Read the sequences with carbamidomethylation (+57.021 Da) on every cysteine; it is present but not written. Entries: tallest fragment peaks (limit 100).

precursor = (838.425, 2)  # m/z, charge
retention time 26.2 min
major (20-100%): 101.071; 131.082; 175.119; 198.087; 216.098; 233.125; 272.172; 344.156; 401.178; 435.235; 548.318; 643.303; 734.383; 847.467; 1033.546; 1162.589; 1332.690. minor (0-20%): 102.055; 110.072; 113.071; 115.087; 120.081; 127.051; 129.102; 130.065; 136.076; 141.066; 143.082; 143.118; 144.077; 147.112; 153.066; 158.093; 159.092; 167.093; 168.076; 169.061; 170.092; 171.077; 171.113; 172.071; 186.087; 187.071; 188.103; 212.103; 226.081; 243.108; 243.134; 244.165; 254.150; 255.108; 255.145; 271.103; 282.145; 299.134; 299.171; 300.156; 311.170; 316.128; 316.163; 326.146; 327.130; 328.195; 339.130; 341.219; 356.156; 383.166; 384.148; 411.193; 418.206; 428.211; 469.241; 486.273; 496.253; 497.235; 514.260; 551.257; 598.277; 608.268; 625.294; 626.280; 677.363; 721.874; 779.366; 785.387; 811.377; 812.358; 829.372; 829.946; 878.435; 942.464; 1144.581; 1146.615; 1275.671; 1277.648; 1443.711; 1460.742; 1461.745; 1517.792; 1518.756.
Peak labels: no ion series assigned
Suggested sequence: not identified

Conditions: Digested with trypsin. Measured on Q Exactive HF (HCD).